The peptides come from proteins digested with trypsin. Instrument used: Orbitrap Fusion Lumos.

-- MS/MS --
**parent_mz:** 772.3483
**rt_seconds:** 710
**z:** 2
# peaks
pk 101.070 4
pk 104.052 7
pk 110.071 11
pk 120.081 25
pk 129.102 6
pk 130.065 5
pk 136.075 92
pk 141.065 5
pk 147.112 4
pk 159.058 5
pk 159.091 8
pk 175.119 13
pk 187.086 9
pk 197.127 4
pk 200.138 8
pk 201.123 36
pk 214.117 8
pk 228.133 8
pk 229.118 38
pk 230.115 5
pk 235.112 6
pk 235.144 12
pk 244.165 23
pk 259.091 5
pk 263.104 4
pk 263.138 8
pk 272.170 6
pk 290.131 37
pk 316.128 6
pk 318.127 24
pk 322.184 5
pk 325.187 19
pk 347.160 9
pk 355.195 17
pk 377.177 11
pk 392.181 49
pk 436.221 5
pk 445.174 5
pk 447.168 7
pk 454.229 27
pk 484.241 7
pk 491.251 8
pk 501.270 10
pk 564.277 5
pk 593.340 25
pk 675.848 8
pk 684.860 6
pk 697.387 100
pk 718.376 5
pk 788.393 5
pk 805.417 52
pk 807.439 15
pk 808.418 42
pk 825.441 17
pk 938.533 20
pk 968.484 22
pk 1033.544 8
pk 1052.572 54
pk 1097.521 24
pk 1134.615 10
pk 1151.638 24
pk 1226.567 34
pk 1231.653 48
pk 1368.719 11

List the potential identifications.
MWEEYPDVYGVR (0.99)

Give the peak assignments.
y1 +R at 175.119; y5 at 593.340; y7 +PD at 805.417; y8 +Y at 968.484; y9 +E at 1097.521; y10 +E at 1226.567; b2 +MW at 318.127; b3 +E at 447.168; y7-NH3 at 788.393; a2 at 290.131; int. WEE at 445.174; imm(M) at 104.052; imm(Y) at 136.075; imm(W) at 159.091

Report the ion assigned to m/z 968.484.
You are looking at y8 at m/z 968.484, which corresponds to the last 8 residues (YPDVYGVR), charge 1+.

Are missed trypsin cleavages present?
No site was missed.

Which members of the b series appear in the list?
b2 and b3.